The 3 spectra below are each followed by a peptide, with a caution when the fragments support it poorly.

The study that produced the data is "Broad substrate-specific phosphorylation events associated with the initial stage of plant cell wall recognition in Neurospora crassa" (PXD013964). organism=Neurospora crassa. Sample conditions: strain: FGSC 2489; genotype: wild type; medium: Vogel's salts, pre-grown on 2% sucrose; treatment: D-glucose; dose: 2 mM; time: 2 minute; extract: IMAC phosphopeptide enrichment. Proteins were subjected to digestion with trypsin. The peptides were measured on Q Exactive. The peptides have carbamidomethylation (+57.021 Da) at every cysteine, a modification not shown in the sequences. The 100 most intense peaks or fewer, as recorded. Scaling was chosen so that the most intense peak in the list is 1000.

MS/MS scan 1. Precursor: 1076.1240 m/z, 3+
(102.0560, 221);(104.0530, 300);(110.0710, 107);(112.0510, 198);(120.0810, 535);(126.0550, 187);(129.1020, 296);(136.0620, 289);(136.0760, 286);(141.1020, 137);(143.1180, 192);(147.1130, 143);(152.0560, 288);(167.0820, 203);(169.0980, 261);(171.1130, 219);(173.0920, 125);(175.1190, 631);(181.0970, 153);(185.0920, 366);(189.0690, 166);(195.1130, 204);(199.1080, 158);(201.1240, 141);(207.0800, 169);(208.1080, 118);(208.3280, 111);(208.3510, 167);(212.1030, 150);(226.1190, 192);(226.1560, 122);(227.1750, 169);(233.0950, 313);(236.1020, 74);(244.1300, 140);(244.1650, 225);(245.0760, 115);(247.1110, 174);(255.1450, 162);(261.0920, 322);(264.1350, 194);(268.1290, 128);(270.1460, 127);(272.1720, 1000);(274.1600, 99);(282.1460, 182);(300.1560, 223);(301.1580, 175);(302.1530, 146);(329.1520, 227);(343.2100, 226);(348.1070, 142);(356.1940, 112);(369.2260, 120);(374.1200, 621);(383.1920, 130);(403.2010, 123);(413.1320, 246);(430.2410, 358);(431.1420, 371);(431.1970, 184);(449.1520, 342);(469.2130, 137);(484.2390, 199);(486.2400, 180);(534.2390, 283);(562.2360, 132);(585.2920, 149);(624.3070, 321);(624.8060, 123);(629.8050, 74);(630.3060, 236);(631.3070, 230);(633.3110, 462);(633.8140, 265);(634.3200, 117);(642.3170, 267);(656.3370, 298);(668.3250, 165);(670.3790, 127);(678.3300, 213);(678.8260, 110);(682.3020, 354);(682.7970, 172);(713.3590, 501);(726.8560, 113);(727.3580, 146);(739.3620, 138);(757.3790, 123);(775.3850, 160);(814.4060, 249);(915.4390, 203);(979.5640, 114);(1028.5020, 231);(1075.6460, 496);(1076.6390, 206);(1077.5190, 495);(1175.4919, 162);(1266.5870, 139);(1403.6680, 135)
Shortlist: not identified
Precursor neutral mass: 3225.350 Da

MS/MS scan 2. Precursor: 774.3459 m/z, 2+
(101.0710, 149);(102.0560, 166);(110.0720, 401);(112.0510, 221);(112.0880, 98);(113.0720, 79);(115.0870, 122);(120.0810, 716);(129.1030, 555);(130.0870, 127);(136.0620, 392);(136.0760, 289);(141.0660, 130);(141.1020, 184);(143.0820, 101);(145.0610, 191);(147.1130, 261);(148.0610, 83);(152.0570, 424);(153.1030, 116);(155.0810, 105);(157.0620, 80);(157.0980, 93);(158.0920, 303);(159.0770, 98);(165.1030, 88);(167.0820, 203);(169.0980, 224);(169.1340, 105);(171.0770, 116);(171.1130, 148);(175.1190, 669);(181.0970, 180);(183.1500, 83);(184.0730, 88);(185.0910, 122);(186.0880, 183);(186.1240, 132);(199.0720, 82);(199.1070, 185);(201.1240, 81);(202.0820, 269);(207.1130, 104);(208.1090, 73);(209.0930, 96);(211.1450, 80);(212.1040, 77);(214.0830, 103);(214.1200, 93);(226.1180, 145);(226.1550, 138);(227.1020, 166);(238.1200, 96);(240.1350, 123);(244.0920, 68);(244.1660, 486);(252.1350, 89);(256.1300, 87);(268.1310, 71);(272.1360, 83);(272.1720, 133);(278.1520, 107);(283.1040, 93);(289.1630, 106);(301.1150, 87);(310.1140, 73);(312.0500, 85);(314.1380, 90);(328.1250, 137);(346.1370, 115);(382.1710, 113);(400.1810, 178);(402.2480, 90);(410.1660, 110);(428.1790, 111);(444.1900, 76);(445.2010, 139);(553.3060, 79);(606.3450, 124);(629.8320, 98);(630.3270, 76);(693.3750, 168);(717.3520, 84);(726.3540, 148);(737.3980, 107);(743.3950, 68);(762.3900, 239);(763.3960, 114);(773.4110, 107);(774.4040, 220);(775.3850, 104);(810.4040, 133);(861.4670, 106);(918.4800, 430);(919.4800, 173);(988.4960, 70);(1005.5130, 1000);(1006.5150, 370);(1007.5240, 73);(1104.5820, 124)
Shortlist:
  GSSNVSGVS(ph)SGFLNR (prob. 95%)
Source protein: Uncharacterized protein (NCU05219, V5IP34)
Position in protein: 480-494
Protein's organism: Neurospora crassa
Precursor neutral mass: 1546.677 Da
Interpreted peaks:
m/z 112.0880: R-NH3 immonium
m/z 120.0810: F immonium
m/z 145.0610: b2
m/z 158.0920: y1-NH3
m/z 175.1190: y1
m/z 214.0830: b3-H2O
m/z 272.1360: y2-NH3
m/z 289.1630: y2
m/z 328.1250: b4-H2O
m/z 346.1370: b4
m/z 402.2480: y3
m/z 428.1790: b5-NH3
m/z 445.2010: b5
m/z 606.3450: y5
m/z 693.3750: y6
m/z 762.3900: y7-H3PO4
m/z 763.3960: y7-H3PO4+i
m/z 861.4670: y8-H3PO4
m/z 918.4800: y9-H3PO4
m/z 919.4800: y9-H3PO4+i
m/z 1005.5130: y10-H3PO4
m/z 1006.5150: y10-H3PO4+i
m/z 1007.5240: y10-H3PO4+2i
m/z 1104.5820: y11-H3PO4

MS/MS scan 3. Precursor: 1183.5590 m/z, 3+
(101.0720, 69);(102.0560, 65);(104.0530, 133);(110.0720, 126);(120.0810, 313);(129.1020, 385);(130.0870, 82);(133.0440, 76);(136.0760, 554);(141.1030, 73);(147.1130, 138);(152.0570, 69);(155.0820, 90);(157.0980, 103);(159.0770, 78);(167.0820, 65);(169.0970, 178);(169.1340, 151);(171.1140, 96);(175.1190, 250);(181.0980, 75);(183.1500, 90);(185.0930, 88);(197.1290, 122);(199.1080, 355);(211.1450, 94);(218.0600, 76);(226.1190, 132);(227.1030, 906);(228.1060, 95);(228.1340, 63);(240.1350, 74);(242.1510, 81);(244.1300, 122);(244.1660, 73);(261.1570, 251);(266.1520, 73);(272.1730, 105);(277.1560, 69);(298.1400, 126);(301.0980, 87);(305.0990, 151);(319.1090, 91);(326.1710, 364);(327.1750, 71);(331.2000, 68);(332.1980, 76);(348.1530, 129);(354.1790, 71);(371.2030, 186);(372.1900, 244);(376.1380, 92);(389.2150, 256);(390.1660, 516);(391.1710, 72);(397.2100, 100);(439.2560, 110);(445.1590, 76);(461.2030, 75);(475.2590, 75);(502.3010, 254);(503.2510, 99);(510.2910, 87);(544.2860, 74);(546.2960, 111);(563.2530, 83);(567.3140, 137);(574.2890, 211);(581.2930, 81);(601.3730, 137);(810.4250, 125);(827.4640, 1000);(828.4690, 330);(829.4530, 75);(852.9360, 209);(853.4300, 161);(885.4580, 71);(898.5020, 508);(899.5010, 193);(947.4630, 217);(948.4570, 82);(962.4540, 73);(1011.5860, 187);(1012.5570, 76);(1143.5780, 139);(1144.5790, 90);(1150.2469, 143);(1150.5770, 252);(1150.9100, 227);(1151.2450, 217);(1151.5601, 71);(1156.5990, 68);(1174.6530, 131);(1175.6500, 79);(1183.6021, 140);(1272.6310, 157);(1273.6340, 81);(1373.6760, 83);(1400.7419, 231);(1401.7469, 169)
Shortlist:
  LGYNDVERPVETYTLCGT(ph)PEYLAPEVIQNK (prob. 80%)
  LGYNDVERPVETYT(ph)LCGTPEYLAPEVIQNK (prob. 20%)
Positional isomers that this scan does not fully resolve.
Source protein: cAMP-dependent protein kinase (pkac-2, Q7SHX1)
Position in protein: 243-272
Protein's organism: Neurospora crassa
Precursor neutral mass: 3547.655 Da
Interpreted peaks (best match):
m/z 101.0720: Q immonium
m/z 102.0560: E immonium
m/z 129.1020: y1-H2O
m/z 130.0870: y1-NH3
m/z 133.0440: C(cam) immonium
m/z 136.0760: Y immonium
m/z 147.1130: y1
m/z 171.1140: b2
m/z 244.1300: y2-NH3
m/z 261.1570: y2
m/z 298.1400: APE internal
m/z 326.1710: PVE internal
m/z 327.1750: PVE internal+i
m/z 371.2030: y3-H2O
m/z 372.1900: y3-NH3
m/z 389.2150: y3
m/z 390.1660: PEY internal
m/z 391.1710: PEY internal+i
m/z 397.2100: APEV internal
m/z 439.2560: PEVI internal
m/z 502.3010: y4
m/z 503.2510: PEYL internal
m/z 563.2530: b5
m/z 567.3140: PEVIQ internal
m/z 574.2890: PEYLA internal
m/z 601.3730: y5
m/z 827.4640: y7
m/z 828.4690: y7+i
m/z 898.5020: y8
m/z 899.5010: y8+i
m/z 947.4630: b8
m/z 1011.5860: y9
m/z 1143.5780: b10
m/z 1144.5790: b10+i
m/z 1174.6530: y10
m/z 1175.6500: y10+i
m/z 1272.6310: b11
m/z 1273.6340: b11+i
m/z 1373.6760: b12
m/z 1400.7419: y12
m/z 1401.7469: y12+i